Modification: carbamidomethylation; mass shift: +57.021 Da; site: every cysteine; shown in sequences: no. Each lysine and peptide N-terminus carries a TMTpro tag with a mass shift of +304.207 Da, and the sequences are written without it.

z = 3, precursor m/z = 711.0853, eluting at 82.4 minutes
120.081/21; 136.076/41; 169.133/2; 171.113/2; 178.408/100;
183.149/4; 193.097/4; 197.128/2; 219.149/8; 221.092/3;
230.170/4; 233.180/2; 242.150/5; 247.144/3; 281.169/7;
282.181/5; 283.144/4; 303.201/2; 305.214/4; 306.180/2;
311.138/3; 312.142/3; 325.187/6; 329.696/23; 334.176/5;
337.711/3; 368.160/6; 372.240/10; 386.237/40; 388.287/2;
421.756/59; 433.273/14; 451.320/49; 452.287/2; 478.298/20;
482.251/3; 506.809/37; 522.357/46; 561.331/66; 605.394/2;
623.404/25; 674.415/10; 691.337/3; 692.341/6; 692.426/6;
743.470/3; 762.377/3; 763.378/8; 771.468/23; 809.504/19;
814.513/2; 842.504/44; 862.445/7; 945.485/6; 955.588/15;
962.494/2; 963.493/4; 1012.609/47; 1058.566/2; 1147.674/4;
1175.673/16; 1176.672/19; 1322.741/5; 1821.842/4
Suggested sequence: QQPLALGYFVSTAK, probability 0.99
Modifications: only the fixed ones | Theoretical neutral mass: 2130.2334 Da | Error: +0.3 ppm | Share of listed intensity explained: 58% | Precursor neutral mass: 2130.234 Da | Residues the ladder does not order: P3-L4, V10-S11
Labelled peaks: {"imm. F": 120.081, "imm. Y": 136.076, "int. LG": 171.113, "int. GY-CO": 193.097, "int. FV-CO": 219.149, "int. GY": 221.092, "int. ALG": 242.150, "int. FV": 247.144, "int. PLA": 282.181, "int. YF-CO": 283.144, "y3-H2O++": 303.201, "intact tag": 305.214, "int. YF": 311.138, "int. LGY": 334.176, "int. GYF": 368.160, "b1": 433.273, "y1": 451.320, "int. PLALG": 452.287, "y2": 522.357, "b2": 561.331, "y3-H2O": 605.394, "y3": 623.404, "y4-H2O": 692.426, "a4": 743.470, "b4": 771.468, "y5": 809.504, "a5": 814.513, "b5": 842.504, "b6": 955.588, "b7": 1012.609, "a8": 1147.674, "b8": 1175.673, "b8 isotope": 1176.672, "b9": 1322.741}

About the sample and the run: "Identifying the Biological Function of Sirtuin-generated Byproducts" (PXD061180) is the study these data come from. Derived from Homo sapiens. Recorded for this sample: strain: HCT116; material: cell lysate; extract: soluble fraction after 48-58 °C heat gradient; multiplexed treatments: water control, O-acetyl-ADP-ribose, ADP-ribose, nicotinamide, NAD, AMP (1 mM each). The enzyme used for digestion was trypsin. The spectra come from Orbitrap Fusion Lumos, and fragmentation was by HCD.